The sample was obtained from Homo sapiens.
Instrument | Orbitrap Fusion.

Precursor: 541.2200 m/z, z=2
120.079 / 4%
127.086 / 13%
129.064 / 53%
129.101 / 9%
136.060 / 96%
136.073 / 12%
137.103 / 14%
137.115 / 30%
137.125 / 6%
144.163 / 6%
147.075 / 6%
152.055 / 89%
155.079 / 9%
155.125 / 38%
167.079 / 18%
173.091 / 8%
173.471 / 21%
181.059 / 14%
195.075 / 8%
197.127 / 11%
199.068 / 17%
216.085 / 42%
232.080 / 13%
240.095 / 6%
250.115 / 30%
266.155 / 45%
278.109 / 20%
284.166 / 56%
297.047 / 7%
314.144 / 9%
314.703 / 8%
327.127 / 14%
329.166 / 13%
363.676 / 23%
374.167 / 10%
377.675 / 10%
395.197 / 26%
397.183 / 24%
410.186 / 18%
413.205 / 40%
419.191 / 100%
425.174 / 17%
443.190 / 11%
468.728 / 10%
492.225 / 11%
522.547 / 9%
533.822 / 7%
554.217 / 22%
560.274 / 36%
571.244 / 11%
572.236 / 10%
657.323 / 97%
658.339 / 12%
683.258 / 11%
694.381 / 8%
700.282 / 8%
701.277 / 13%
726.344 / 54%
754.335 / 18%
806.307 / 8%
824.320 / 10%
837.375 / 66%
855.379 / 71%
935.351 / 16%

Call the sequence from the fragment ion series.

At charge 2+, a precursor m/z of 541.2200 gives a neutral mass of 1080.425 Da.

The y ions, taken from the C-terminus, build up from water plus a proton (19.018):
y1 155.125: +136.107 = K(+8.01)
y2 284.166: +129.041 = E
y3 413.205: +129.039 = E
y4 560.274: +147.069 = F
y5 657.323: +97.049 = P
y6 824.320: +166.997 = S(+79.97)
Step from the final y ion to the whole peptide (MH+): 257.11 = a gap that may be A + W, or E + Q (this step gives no order)

The steps fix {257.11}S[+79.9663]PFEEK[+8.0142], where a mass stands for residues that they leave open.

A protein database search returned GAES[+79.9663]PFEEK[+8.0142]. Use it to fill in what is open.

GAE weighs 257.101, for the gap of 257.11.
Peptide mass: 1080.426 Da (calculated).

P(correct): 99%
Ion assignments: y5+ at 657.32 | y7-H3PO4+ at 855.38 | y2+ at 284.17 | y6-H3PO4+ at 726.34 | b2+ at 129.06 | y2-H2O+ at 266.16 | y3+ at 413.21 | y1+ at 155.13 | y4+ at 560.27 | y1-H2O+ at 137.12 | y3-H2O+ at 395.20 | y6-H3PO4++ at 363.68 | y7-H2O+ at 935.35 | b4-H3PO4+ at 327.13 | y5++ at 329.17 | p-H3PO4++ at 492.23 | b6-H3PO4+ at 571.24 | int(PFE) at 374.17 | y6+ at 824.32 | b7-H3PO4+ at 700.28 | y6-H2O+ at 806.31 | int(ES[+79.9663]) at 297.05 | b3-H2O+ at 240.10 | Imm-F at 120.08